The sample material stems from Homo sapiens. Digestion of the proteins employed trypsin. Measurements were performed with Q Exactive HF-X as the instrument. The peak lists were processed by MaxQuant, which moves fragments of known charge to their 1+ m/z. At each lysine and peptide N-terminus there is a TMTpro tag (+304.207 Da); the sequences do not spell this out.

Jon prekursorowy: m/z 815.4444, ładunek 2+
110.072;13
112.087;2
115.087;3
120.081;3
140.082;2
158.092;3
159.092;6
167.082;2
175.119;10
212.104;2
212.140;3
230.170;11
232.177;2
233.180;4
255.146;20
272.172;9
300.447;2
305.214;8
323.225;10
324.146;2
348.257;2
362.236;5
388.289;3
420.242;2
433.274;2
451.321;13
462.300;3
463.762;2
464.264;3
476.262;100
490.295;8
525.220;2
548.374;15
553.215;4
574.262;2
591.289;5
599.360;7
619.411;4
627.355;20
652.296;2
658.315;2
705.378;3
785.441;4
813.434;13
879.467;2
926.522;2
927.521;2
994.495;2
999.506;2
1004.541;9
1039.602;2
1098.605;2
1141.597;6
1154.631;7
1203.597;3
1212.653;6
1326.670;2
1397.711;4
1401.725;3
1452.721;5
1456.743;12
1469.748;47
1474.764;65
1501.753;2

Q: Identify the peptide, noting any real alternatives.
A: GQHWLLDGFPR (confidence 0.99)

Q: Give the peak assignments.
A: 476.262 is y4, 255.146 is y2-NH3, 627.355 is b3, 813.434 is b4, 110.072 is H immonium, 175.119 is y1, 272.172 is y2, 490.295 is b2, 305.214 is cleaved tag, 1154.631 is b7, 599.360 is a3, 159.092 is W immonium, 362.236 is b1, 591.289 is y5, 785.441 is a4, 462.300 is a2, 120.081 is F immonium, 158.092 is y1-NH3, 112.087 is R-NH3 immonium, 927.521 is b5+i, 463.762 is b5^2, 926.522 is b5, 324.146 is internal HW, 1039.602 is b6, 574.262 is y5-NH3

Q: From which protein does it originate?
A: Adenylate kinase 4, mitochondrial (AK4, P27144), residues 82 to 92.

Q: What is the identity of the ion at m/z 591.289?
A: m/z 591.289 is labelled y5, which refers to the last 5 residues (DGFPR), charge 1+.

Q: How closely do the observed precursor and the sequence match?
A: The calculated m/z equals 815.4447; accordingly, the error equals -0.3 ppm.